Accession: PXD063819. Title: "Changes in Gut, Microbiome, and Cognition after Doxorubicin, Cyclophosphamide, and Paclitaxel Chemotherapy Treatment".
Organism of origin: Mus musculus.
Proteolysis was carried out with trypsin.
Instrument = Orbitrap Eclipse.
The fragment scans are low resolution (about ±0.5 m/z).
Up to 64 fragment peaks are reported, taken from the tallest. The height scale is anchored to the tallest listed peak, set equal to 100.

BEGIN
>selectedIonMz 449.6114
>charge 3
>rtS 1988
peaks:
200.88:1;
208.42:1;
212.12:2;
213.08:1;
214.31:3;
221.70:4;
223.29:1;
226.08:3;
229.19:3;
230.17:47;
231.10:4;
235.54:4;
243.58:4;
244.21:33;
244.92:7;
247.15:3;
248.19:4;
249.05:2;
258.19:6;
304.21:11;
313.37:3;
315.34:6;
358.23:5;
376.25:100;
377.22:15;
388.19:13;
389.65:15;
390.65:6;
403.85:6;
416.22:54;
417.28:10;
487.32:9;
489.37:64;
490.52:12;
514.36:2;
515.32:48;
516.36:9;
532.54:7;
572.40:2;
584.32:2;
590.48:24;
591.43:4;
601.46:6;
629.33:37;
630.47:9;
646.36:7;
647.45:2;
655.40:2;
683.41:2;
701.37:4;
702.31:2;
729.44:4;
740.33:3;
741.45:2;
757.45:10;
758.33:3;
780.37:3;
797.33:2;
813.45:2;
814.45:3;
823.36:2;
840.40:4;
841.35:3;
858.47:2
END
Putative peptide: [+229.1629]-WVNQTLK[+229.1629] (high, 99%)
Elemental formula: C57[13C]8H105N13[15N]2O15
Monoisotopic mass: 1345.8124 Da
Precursor error: +0.0 ppm
Bond coverage: 6 of 6
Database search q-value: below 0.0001
Protein: Plastin-1 (Pls1, Q3V0K9)
Species: Mus musculus
Measured neutral mass: 1345.812 Da
Stretches of unproven order: none
Ion assignments:
376.25	y1
489.37	y2
416.22	b1
515.32	b2
629.33	b3
590.48	y3
377.22	y1 13C
388.19	a1
490.52	y2 13C
757.45	b4
417.28	b1 13C
516.36	b2 13C
487.32	a2
630.47	b3 13C
601.46	a3
358.23	y1-18
591.43	y3 13C
758.33	b4 13C
572.40	y3-18
858.47	b5